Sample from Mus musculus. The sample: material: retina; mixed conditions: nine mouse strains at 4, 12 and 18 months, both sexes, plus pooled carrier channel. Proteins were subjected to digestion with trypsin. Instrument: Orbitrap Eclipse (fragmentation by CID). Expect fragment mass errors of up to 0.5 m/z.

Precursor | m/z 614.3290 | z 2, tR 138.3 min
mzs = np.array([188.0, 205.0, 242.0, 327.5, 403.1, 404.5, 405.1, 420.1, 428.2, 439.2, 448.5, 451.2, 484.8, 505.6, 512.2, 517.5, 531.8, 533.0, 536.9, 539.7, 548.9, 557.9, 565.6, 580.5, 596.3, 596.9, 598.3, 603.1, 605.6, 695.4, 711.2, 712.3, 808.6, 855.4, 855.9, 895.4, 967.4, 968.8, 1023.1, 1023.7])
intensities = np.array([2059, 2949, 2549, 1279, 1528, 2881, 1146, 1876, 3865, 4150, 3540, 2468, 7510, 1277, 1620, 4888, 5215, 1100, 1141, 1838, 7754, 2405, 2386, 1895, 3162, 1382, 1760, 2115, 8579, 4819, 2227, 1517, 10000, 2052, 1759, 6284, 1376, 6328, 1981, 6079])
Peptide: [+304.2071]-GFWLSQW (prob. 95%)
Modifications: a TMTpro tag on the N-terminus
Calculated mass: 1226.6409 Da
Mass error: +2.1 ppm
Matched intensity: 32%
Bonds covered: 4 of 6
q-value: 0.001
Organism: Mus musculus
Neutral mass: 1226.643 Da
Annotated peaks: 205.0 [y1], 403.1 [y3-NH3], 420.1 [y3], 605.6 [p-H2O++], 695.4 [b3], 808.6 [b4], 895.4 [b5], 1023.7 [b6]